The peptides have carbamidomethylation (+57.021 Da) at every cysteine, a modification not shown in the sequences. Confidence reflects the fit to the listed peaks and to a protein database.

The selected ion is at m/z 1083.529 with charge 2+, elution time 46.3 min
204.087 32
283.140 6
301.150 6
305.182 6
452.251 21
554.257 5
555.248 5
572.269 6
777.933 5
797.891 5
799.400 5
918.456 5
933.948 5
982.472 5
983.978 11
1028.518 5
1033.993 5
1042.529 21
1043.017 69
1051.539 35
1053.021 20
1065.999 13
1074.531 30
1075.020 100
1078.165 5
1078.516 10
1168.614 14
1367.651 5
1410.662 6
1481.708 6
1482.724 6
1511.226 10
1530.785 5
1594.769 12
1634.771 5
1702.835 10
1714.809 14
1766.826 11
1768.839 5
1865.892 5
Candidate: QATVGDINTERPGM(+15.99)LDFTGK - good
Mods: oxidation on M14
Molecular formula: C91H148N26O33S
Bonds covered: 8 of 19
Taxon: Homo sapiens
Measured neutral mass: 2165.043 Da
Order not shown by the fragments: Q1-A2, G5-D6, T9-D16, T18-K20
Peaks accounted for:
b3-H2O 283.140
b3 301.150
y3 305.182
y4 452.251
b6-H2O 554.257
b6-NH3 555.248
b6 572.269
y14++ 797.891
b8 799.400
y18++ 983.978
precursor-H2O++ 1074.531
precursor-NH3++ 1075.020
y12 1367.651
y13 1481.708
y14-CH4SO 1530.785
y14 1594.769
y16-CH4SO 1702.835
b16 1714.809
y16 1766.826
y17 1865.892

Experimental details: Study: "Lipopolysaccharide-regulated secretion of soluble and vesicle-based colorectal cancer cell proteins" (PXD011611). The origin of the sample is Homo sapiens. Six colorectal cancer cell lines were exposed to lipopolysaccharide or left untreated to mimic perioperative bacterial product exposure. Their secretomes were split into soluble and extracellular vesicle fractions and profiled by label-free proteomics. Experimental condition: health: colorectal cancer. Protein digestion was performed with trypsin. Precursors were fragmented using HCD; instrument: Q Exactive.